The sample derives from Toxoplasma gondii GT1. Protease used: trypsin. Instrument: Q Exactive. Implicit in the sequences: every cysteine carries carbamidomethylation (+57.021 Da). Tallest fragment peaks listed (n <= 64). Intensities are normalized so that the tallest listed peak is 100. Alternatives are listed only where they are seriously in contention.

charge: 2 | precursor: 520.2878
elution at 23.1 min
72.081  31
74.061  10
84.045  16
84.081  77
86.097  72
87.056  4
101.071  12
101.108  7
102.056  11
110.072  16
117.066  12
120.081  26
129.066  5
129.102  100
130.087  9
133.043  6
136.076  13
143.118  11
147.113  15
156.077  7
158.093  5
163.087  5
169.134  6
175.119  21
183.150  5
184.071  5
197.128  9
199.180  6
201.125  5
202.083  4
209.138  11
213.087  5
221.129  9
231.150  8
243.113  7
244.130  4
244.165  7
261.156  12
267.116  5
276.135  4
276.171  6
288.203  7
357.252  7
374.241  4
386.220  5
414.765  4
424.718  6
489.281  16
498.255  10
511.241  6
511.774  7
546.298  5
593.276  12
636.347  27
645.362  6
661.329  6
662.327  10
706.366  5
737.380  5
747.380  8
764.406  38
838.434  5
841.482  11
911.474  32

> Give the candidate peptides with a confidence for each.
KFQFGTGVR
Probability correct: 99%

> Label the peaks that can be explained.
72.081 = immonium V; 74.061 = immonium T; 84.045 = immonium Q-17; 84.081 = immonium K-17; 101.071 = immonium Q; 101.108 = a1; 120.081 = immonium F; 158.093 = y1-17; 175.119 = y1; 276.171 = b2; 386.220 = b3-18; 424.718 = b8-17^2+; 489.281 = y5; 511.774 = p-17^2+; 636.347 = y6; 747.380 = y7-17; 764.406 = y7; 911.474 = y8

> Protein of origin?
RNA helicase (TGGT1_226250, A0A125YSI6), residues 339 to 347.

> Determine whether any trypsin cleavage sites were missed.
1 missed, following K1.

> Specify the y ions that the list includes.
y1, y5, y6, y7 and y8.

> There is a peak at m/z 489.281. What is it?
The ion observed at m/z 489.281 is y5. It represents the last 5 residues (GTGVR), charge 1+.